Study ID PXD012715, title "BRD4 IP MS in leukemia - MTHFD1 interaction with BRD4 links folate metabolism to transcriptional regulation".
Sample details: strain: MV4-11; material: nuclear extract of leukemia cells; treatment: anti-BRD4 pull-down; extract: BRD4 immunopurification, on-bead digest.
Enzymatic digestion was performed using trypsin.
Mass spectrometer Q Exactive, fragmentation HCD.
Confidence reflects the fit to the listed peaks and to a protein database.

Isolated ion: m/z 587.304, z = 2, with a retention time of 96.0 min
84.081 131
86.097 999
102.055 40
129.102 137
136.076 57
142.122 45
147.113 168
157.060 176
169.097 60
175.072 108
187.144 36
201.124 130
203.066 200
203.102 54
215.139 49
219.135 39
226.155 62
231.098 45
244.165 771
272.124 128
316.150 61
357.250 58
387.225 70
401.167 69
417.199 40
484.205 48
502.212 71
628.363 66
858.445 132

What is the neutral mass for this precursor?
1172.593 Da, obtained as 2 × (m/z − 1.00728).

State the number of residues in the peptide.
11 residues in total.

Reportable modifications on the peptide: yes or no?
Modifications to report: none.

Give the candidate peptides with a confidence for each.
SDITEGVDIPK [0.99]

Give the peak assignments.
147.113 y1+; 244.165 y2+; 357.250 y3+; 628.363 y6+; 203.066 b2+; 316.150 b3+; 417.199 b4+; 129.102 y1-H2O+; 226.155 y2-H2O+; 175.072 a2+; 187.144 IT-CO internal; 203.102 TE-CO internal; 215.139 IT internal; 231.098 TE internal; 272.124 GVD internal; 401.167 EGVD internal; 84.081 K-NH3 immonium; 86.097 L/I immonium; 102.055 E immonium

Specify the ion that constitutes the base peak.
You are looking at L/I immonium at m/z 86.097, which corresponds to the immonium ion of leucine or isoleucine.

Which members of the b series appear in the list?
b2, b3 and b4.

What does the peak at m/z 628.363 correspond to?
m/z 628.363 is due to y6+, that is, the last 6 residues (GVDIPK), charge 1+.